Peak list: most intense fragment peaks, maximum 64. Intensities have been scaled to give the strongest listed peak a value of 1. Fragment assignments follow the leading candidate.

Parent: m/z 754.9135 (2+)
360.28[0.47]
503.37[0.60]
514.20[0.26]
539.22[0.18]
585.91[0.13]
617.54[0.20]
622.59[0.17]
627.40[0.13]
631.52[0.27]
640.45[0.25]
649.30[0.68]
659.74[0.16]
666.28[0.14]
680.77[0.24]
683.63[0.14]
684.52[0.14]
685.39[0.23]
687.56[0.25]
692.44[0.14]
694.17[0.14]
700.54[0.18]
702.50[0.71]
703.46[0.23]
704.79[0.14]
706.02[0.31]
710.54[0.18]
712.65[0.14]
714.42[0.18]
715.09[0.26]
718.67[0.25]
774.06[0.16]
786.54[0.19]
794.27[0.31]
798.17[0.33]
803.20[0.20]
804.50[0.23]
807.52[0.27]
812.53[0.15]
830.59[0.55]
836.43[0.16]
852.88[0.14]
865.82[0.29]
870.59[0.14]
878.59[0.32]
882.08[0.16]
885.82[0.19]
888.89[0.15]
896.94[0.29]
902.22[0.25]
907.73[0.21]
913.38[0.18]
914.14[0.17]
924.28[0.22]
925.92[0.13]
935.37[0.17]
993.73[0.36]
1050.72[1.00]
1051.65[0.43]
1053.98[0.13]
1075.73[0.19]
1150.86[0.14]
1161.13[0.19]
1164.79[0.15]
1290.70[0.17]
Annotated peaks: 503.37 (y5); 631.52 (y6); 702.50 (y7); 830.59 (y8); 993.73 (y9); 1050.72 (y10); 649.30 (y12^2+); 360.28 (b3); 807.52 (b7); 878.59 (b8); 1164.79 (b11); 684.52 (y7-H2O); 812.53 (y8-H2O); 703.46 (y7 iso1); 1051.65 (y10 iso1)
Peptide call: LVFVGYQAQGTLGR (0.99)
Modified residues: none; Formula: C69H109N19O19; Precursor mass error: -1.5 ppm; Matched intensity: 40%; Cleavages seen: 9 of 13; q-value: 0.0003; Protein match: Transcription termination factor FttA (fttA, A0A8T5D1J0); Residues: 532-545; Organism: Haloferax volcanii; Observed mass: 1507.812 Da; Stretches of unproven order: L1-V2, G10-T11, L12-R14

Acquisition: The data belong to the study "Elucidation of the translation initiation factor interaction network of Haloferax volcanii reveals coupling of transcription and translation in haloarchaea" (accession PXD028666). The origin of the sample is Haloferax volcanii. Enzymatic digestion was performed using trypsin. These are CID spectra acquired on LTQ Orbitrap Velos. Low-resolution MS/MS; allow 0.5 m/z on fragment masses.